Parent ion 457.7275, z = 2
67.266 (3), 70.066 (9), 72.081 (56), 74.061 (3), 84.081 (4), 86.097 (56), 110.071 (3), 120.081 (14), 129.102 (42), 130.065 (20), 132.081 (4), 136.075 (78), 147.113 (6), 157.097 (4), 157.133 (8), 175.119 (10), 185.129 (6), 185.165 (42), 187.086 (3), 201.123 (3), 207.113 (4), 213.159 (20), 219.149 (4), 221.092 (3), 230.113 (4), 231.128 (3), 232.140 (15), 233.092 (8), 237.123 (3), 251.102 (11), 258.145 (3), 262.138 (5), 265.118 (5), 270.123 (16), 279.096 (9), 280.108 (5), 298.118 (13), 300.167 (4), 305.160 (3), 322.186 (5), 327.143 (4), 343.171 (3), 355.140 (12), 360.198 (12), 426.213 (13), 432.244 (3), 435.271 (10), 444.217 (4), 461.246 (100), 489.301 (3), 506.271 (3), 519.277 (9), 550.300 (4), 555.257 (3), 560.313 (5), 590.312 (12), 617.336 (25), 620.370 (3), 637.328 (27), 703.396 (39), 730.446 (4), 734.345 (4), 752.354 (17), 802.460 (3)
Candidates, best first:
  (pyro)-QWGVTQGR (99%)
Elemental formula: C40H59N13O12; Share of listed intensity explained: 35%; Bond coverage: 6 of 7; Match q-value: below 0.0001
Peak assignments: {"461.246": "y_4", "72.081": "Imm-V", "617.336": "y_6", "270.123": "a_2", "232.140": "y_2", "298.118": "b_2", "355.140": "b_3", "360.198": "y_3", "175.119": "y_1", "280.108": "b_2-H2O", "560.313": "y_5", "444.217": "y_4-NH3", "300.167": "y_6-H2O 2+", "327.143": "a_3", "258.145": "int GVT", "231.128": "y_4 2+", "343.171": "y_3-NH3", "74.061": "Imm-T", "555.257": "b_5"}

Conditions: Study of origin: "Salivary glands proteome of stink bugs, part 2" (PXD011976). The sample is from Nezara viridula. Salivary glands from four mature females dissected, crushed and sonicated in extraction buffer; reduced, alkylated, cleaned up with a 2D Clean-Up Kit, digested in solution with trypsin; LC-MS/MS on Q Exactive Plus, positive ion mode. Conditions of this sample: material: salivary glands; sex and stage: mature female; extract: soluble protein extract, trypsin digest. The enzyme used for digestion was trypsin. Spectra were acquired on Q Exactive Plus.